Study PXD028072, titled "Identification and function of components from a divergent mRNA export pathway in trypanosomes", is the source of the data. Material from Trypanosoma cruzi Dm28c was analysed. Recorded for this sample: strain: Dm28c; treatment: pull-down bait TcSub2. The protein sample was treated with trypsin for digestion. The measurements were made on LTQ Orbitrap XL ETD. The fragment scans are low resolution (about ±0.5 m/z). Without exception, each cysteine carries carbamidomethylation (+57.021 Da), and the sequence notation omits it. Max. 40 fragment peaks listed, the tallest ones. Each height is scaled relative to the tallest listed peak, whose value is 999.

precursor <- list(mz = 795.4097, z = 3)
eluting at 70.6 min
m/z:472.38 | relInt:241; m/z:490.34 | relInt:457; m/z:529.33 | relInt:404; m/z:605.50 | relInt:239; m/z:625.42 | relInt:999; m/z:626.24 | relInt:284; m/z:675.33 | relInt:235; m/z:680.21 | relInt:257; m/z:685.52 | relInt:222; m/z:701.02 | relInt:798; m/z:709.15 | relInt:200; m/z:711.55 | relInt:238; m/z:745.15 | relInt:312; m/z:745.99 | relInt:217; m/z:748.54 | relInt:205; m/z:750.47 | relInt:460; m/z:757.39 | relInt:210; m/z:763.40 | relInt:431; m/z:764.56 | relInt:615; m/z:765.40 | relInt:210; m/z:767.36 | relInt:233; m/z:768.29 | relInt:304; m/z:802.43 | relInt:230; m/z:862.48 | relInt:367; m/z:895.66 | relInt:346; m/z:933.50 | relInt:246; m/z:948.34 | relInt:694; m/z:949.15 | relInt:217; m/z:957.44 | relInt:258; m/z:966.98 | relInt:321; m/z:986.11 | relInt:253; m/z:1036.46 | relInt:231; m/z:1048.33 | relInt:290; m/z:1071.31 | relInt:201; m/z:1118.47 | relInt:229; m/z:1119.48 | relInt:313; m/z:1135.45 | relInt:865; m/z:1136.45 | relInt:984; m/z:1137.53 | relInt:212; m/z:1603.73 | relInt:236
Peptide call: TEMGMNVCLVPSVALPGVGSIPR [highly likely, 90%]
Formula: C102H174N28O31S3 | Theoretical neutral mass: 2383.2062 Da | Error: +0.5 ppm | Explained intensity: 44% | Bonds covered: 7 of 22 | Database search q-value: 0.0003 | Taxon: Trypanosoma cruzi | Neutral mass: 2383.207 Da | Stretches of unproven order: T1-V7, C8-L9, P11-A14, L15-P16, G17-V18, S20-R23
Assignments: 472.38 [y4]; 529.33 [y5]; 625.42 [y13^2]; 675.33 [y14^2]; 685.52 [y7]; 701.02 [b13-18^2]; 763.40 [b7]; 895.66 [y9]; 948.34 [b19-18^2]; 957.44 [b19^2]; 1036.46 [b9]; 1048.33 [b21-18^2]; 1118.47 [b10-17]; 1135.45 [b10]